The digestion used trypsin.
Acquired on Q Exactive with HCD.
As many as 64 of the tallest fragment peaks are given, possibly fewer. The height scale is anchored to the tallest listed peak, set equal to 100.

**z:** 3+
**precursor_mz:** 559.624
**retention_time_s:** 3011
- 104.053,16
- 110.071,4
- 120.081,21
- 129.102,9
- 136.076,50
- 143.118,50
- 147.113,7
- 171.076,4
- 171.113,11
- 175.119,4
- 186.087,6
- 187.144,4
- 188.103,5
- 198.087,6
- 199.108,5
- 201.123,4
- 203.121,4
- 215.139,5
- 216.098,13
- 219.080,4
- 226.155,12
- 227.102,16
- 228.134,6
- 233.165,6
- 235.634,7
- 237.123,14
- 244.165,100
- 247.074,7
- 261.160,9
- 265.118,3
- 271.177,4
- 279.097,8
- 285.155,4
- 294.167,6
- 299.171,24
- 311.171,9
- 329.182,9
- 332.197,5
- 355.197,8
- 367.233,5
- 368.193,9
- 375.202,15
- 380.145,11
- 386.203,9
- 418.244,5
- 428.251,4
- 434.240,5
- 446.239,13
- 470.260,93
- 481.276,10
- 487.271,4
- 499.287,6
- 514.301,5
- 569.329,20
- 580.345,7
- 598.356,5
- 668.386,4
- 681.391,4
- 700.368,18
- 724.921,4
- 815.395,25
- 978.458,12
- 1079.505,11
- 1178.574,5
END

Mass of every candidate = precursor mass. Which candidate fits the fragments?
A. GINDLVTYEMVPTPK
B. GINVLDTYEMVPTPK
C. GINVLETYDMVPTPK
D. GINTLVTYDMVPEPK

The peptide is GINTLVTYDMVPEPK (D). b and y ions that find a matching peak: 4 for A, 4 for B, 4 for C and 15 for D.

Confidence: high
Marked peaks: 244.165 -> y2; 470.260 -> y4; 136.076 -> imm Y; 143.118 -> a2; 815.395 -> y7; 569.329 -> y5; 700.368 -> y6; 104.053 -> imm M; 227.102 -> internal PE; 237.123 -> internal TY-CO; 216.098 -> internal NT; 226.155 -> y2-H2O; 978.458 -> y8; 171.113 -> b2; 1079.505 -> y9; 380.145 -> internal TYD; 481.276 -> b5-H2O; 129.102 -> y1-H2O; 311.171 -> internal INT-H2O; 386.203 -> b4; 329.182 -> internal INT; 368.193 -> b4-H2O; 355.197 -> y3-H2O; 279.097 -> internal YD; 247.074 -> internal DM; 147.113 -> y1; 580.345 -> b6-H2O; 235.634 -> y4++; 198.087 -> internal NT-H2O; 228.134 -> internal IN; 499.287 -> b5; 1178.574 -> y10; 215.139 -> internal TL; 598.356 -> b6; 199.108 -> internal PE-CO; 188.103 -> internal NT-CO; 219.080 -> internal DM-CO; 681.391 -> b7-H2O; 201.123 -> internal VT; 285.155 -> b3; 187.144 -> internal TL-CO; 428.251 -> internal NTLV; 265.118 -> internal TY